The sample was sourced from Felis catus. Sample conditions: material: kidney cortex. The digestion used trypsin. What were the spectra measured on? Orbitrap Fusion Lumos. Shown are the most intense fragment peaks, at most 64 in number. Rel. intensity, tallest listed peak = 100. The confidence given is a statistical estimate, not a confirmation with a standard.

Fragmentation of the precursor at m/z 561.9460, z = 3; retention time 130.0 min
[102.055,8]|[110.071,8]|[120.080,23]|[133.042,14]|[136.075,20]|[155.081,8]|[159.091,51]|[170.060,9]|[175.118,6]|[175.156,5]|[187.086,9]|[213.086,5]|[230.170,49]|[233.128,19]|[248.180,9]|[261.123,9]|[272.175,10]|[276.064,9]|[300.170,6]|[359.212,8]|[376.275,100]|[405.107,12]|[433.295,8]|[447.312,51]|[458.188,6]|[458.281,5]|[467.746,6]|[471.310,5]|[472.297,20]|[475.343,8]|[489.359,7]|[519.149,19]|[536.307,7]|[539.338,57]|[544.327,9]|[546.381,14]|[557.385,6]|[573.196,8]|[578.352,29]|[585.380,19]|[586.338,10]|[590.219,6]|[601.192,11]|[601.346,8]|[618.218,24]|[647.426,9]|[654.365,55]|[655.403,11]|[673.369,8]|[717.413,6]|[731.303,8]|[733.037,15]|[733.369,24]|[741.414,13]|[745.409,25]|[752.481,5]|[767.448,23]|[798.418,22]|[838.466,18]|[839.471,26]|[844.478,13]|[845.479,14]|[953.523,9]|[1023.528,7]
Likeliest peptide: C(cam)DENVLWLDYK(tmt)
Confidence: almost certain
Chemical formula: C73[13C]4H115N16[15N]O23S; Mass error: -0.9 ppm; Bond coverage: 9 of 10; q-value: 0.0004; Neutral mass: 1682.816 Da; Order not shown by the fragments: C1-D2
Fragment assignments:
[102.055,8] [immonium E]|[110.071,8] [?]|[120.080,23] [?]|[133.042,14] [a1]|[136.075,20] [immonium Y]|[155.081,8] [?]|[159.091,51] [immonium W]|[170.060,9] [?]|[175.118,6] [?]|[175.156,5] [?]|[187.086,9] [?]|[213.086,5] [?]|[230.170,49] [intact tag]|[233.128,19] [?]|[248.180,9] [?]|[261.123,9] [?]|[272.175,10] [?]|[276.064,9] [b2]|[300.170,6] [?]|[359.212,8] [?]|[376.275,100] [y1]|[405.107,12] [b3]|[433.295,8] [?]|[447.312,51] [?]|[458.188,6] [int(DENV)]|[458.281,5] [?]|[467.746,6] [?]|[471.310,5] [?]|[472.297,20] [?]|[475.343,8] [?]|[489.359,7] [?]|[519.149,19] [b4]|[536.307,7] [?]|[539.338,57] [y2]|[544.327,9] [?]|[546.381,14] [?]|[557.385,6] [?]|[573.196,8] [?]|[578.352,29] [?]|[585.380,19] [?]|[586.338,10] [?]|[590.219,6] [a5]|[601.192,11] [b5-NH3]|[601.346,8] [?]|[618.218,24] [b5]|[647.426,9] [?]|[654.365,55] [y3]|[655.403,11] [?]|[673.369,8] [?]|[717.413,6] [?]|[731.303,8] [b6]|[733.037,15] [?]|[733.369,24] [?]|[741.414,13] [?]|[745.409,25] [?]|[752.481,5] [?]|[767.448,23] [y4]|[798.418,22] [?]|[838.466,18] [?]|[839.471,26] [?]|[844.478,13] [?]|[845.479,14] [?]|[953.523,9] [y5]|[1023.528,7] [?]